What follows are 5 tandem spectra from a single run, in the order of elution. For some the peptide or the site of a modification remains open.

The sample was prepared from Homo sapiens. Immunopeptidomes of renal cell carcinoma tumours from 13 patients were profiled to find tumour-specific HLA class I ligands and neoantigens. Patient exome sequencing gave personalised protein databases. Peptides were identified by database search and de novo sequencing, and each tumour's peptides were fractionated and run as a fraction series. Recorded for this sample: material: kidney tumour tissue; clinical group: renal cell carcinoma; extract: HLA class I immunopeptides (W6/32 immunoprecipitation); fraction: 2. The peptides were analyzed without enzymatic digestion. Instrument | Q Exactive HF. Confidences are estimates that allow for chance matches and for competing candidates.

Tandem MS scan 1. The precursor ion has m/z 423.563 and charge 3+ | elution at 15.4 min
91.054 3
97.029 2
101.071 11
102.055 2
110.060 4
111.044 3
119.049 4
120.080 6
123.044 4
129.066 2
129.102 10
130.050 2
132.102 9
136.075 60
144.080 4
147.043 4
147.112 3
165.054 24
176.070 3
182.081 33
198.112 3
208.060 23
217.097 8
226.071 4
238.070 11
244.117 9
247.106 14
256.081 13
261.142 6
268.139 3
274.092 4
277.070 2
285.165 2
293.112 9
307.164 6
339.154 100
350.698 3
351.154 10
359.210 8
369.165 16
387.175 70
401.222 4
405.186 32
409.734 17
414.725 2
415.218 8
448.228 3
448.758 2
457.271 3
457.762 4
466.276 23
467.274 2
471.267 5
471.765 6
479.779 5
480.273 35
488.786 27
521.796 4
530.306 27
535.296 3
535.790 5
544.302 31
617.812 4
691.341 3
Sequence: QRYIRELQY, probable, 90%
Mods: none; Elemental formula: C57H89N17O16
Peak annotations: a1 101.071 | imm E 102.055 | imm Y 136.075 | y1 182.081 | b2-NH3 268.139 | b2 285.165 | y2-NH3 293.112 | b5-NH3++ 350.698 | b5++ 359.210 | b6-H2O++ 414.725 | b6-NH3++ 415.218 | b3 448.228 | b7-H2O++ 471.267 | b7-NH3++ 471.765 | b7++ 480.273 | b8-H2O++ 535.296 | b8-NH3++ 535.790 | b8++ 544.302 | y5-NH3 691.341

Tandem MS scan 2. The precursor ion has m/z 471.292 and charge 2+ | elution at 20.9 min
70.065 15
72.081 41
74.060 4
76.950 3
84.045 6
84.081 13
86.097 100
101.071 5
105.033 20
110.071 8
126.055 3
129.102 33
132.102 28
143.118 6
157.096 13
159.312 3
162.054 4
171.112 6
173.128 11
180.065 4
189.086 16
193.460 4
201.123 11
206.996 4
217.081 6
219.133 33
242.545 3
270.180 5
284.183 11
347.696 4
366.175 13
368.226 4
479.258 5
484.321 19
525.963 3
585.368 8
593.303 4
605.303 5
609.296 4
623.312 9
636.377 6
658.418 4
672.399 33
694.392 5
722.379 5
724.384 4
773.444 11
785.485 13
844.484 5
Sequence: GVLSRLPSL, probable, 85%
Mods: none; Elemental formula: C42H76N12O12
Peak annotations: imm P 70.065 | imm V 72.081 | imm L/I 86.097 | a2 129.102 | y1 132.102 | b2 157.096 | y2-H2O 201.123 | y2 219.133 | b3 270.180 | y5-H2O++ 284.183 | y5 585.368 | y6 672.399 | y7 785.485

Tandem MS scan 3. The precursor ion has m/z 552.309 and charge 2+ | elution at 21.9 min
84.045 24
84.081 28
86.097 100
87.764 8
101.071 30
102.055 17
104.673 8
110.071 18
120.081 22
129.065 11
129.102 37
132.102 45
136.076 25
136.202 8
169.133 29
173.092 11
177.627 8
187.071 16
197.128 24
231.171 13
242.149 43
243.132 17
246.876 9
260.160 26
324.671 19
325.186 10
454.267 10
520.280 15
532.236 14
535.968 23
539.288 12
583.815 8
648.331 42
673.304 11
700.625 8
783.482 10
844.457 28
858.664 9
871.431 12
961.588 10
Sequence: KEYVQPVQL, probable, 90%
Mods: none; Elemental formula: C51H82N12O15
Peak annotations: imm E-H2O 84.045 | imm K-NH3 84.081 | imm L/I 86.097 | imm Q 101.071 | imm E 102.055 | y1 132.102 | imm Y 136.076 | y2-H2O 242.149 | y2-NH3 243.132 | y2 260.160 | b5++ 324.671 | int VQP 325.186 | b4 520.280 | b5 648.331 | b7 844.457

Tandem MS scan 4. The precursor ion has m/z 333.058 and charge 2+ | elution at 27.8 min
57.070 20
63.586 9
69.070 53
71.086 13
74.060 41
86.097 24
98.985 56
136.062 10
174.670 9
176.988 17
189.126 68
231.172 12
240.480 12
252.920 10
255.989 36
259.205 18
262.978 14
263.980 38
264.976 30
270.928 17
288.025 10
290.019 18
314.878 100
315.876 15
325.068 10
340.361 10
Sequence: unidentified

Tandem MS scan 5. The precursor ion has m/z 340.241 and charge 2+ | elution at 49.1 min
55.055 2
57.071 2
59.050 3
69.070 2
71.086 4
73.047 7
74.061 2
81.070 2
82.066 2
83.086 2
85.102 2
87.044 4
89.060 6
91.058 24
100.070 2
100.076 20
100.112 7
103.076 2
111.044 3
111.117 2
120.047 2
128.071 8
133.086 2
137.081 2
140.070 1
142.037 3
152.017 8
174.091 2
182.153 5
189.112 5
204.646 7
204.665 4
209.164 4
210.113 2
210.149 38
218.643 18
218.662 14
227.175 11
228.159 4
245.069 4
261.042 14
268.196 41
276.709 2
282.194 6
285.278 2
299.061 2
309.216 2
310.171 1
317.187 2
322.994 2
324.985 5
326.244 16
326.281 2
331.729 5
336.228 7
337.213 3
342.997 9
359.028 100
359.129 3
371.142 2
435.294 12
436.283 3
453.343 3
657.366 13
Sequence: no reliable match